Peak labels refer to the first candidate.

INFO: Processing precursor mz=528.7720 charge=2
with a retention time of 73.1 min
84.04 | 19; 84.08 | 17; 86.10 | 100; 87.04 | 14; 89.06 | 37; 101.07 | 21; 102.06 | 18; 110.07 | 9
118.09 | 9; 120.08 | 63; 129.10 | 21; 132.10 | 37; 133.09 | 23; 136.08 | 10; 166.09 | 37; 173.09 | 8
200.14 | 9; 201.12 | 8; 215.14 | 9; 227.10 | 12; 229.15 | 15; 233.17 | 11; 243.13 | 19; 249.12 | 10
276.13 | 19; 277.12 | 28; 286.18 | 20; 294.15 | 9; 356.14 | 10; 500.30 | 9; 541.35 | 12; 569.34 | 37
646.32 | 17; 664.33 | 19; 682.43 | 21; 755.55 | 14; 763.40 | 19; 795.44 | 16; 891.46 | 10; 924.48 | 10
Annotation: 120.08 F immonium | 166.09 y1 | 277.12 y2-NH3 | 101.07 Q immonium | 763.40 b7 | 84.04 E-H2O immonium | 276.13 y2-H2O | 664.33 b6 | 102.06 E immonium | 84.08 K-NH3 immonium | 646.32 b6-H2O | 891.46 b8 | 294.15 y2
Putative IDs:
* KEGTFTVQF | 90%
Elemental formula: C49H73N11O15
Matched intensity: 36%
Backbone bonds with an ion: 3 of 8
From protein: PHD finger protein 20-like protein 1 (PHF20L1, A8MW92)
Location: 112-120
Precursor neutral mass: 1055.529 Da

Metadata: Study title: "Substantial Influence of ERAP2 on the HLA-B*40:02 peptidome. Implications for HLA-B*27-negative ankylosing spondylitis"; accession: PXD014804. The sample was taken from Homo sapiens. Protease digestion: not performed. Acquisition: HCD on Q Exactive.